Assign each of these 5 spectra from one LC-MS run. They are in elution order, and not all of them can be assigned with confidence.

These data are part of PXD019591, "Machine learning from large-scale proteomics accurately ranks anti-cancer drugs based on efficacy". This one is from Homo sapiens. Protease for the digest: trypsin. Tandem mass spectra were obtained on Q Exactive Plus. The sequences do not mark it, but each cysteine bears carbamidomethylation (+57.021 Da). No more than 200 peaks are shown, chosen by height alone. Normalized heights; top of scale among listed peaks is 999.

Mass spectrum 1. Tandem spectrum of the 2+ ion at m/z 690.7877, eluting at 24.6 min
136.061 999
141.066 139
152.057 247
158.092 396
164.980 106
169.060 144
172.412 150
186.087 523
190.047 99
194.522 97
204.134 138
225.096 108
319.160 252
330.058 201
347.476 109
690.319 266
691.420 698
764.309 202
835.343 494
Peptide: NASCLADSQDN[Deamidated]GK
ID confidence: high, 90%
Calculated mass: 1379.5623 Da; Precursor error: -1.1 ppm; Share of listed intensity explained: 40%; Backbone bonds with an ion: 5 of 12; Organism: Homo sapiens; Observed mass: 1379.561 Da
Fragment annotation: 158.092 -> a2 | 169.060 -> b2-NH3 | 186.087 -> b2 | 204.134 -> y2 | 319.160 -> y3 | 764.309 -> y7 | 835.343 -> y8

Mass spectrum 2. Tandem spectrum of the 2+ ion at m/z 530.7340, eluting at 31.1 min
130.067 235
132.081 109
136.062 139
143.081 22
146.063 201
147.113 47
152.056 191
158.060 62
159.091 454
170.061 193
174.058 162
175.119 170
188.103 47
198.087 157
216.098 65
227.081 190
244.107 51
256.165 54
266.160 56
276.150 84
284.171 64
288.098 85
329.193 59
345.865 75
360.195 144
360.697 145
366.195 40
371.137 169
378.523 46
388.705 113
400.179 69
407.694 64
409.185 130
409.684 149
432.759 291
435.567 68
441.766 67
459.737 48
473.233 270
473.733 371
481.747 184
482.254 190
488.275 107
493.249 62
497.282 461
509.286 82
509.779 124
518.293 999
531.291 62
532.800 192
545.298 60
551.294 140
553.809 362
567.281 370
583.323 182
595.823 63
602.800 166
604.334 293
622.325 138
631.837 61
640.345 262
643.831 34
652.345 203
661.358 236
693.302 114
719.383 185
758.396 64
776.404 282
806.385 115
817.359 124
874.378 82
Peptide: WGPAS[Phospho]PTHK
ID confidence: moderate, 75%
Close rivals: WGPASPT[Phospho]HK (very low, 20%)
Organism: Homo sapiens; Observed mass: 1059.453 Da
Fragment annotation, taking the likeliest candidate: 147.113 -> y1 | 159.091 -> immonium W | 244.107 -> b2 | 266.160 -> y2-H2O | 276.150 -> y5-H3PO4++ | 284.171 -> y2 | 360.195 -> y7-H3PO4++ | 388.705 -> y8-H3PO4++ | 400.179 -> y7-H2O++ | 409.185 -> y7++ | 481.747 -> prec-H3PO4++ | 482.254 -> prec-H3PO4++ isotope | 551.294 -> y5-H3PO4 | 622.325 -> y6-H3PO4 | 719.383 -> y7-H3PO4 | 776.404 -> y8-H3PO4 | 817.359 -> y7 | 874.378 -> y8

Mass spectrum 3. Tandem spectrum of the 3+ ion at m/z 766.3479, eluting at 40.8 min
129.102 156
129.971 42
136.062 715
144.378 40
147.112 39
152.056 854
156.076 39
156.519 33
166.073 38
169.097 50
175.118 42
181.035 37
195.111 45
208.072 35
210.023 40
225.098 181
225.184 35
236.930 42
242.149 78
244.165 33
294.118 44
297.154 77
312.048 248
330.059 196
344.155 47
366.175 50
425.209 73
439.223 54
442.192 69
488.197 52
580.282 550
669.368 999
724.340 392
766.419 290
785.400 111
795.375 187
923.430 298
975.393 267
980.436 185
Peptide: SHSS[Phospho]PASLQLGTGAGAAGSPAQQH
ID confidence: low, 40%
Close rivals: SHS[Phospho]SPASLQLGTGAGAAGSPAQQH (very low, 35%); SHSSPAS[Phospho]LQLGTGAGAAGSPAQQH (very low, 15%)
Organism: Homo sapiens; Observed mass: 2296.022 Da
Fragment annotation, taking the likeliest candidate: 156.076 -> y1 | 225.098 -> b2 | 294.118 -> b3-H2O | 297.154 -> int. PAQ | 488.197 -> b9++ | 580.282 -> y5 | 724.340 -> y7 | 795.375 -> y8 | 923.430 -> y10 | 975.393 -> b9

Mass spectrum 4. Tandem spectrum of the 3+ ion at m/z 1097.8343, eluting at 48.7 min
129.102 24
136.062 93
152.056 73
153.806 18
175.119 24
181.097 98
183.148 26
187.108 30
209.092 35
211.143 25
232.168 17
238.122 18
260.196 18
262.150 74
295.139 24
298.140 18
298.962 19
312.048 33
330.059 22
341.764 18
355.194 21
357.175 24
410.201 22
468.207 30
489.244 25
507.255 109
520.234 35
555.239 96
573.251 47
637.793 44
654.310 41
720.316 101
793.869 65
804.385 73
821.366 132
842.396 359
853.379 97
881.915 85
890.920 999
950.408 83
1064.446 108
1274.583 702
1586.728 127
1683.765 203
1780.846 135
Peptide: VSSTESVIQSNT[Phospho]PTPPPSQPLNETAEEESR
ID confidence: very low, 30%
Close rivals: VSSTES[Phospho]VIQSNTPTPPPSQPLNETAEEESR (very low, 25%); VSS[Phospho]TESVIQSNTPTPPPSQPLNETAEEESR (very low, 15%); VSSTESVIQS[Phospho]NTPTPPPSQPLNETAEEESR (very low, 10%)
Observed mass: 3290.481 Da
Fragment annotation, taking the likeliest candidate: 175.119 -> y1 | 183.148 -> int. PL-CO | 187.108 -> b2 | 211.143 -> int. PL | 262.150 -> y2 | 357.175 -> b4-H2O | 410.201 -> int. PPSQ | 507.255 -> int. PPPSQ | 520.234 -> y4 | 573.251 -> b6-H2O | 637.793 -> y11++ | 720.316 -> y6 | 793.869 -> y14++ | 821.366 -> y7 | 842.396 -> y15++ | 881.915 -> y16-H2O++ | 890.920 -> y16++ | 950.408 -> y8 | 1064.446 -> y9 | 1274.583 -> y11 | 1586.728 -> y14 | 1683.765 -> y15 | 1780.846 -> y16

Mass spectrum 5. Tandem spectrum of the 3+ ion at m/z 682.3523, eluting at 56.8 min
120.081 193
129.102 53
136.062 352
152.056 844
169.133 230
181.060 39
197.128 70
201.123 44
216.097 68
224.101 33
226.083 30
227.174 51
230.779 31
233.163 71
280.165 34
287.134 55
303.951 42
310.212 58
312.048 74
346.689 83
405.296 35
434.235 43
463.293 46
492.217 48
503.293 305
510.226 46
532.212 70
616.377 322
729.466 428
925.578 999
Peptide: QSAPGS[Phospho]PLSSQPVLITVQR
ID confidence: moderate, 70%
Close rivals: QSAPGSPLS[Phospho]SQPVLITVQR (very low, 10%); QSAPGSPLSS[Phospho]QPVLITVQR (very low, 5%)
Organism: Homo sapiens; Observed mass: 2044.035 Da
Fragment annotation, taking the likeliest candidate: 169.133 -> int. PV-CO | 197.128 -> int. PV | 201.123 -> int. LS | 216.097 -> b2 | 227.174 -> int. LI | 287.134 -> b3 | 310.212 -> int. PVL | 463.293 -> y8++ | 503.293 -> y4 | 510.226 -> b6-H3PO4 | 532.212 -> int. PGS[Phospho]PL | 616.377 -> y5 | 729.466 -> y6 | 925.578 -> y8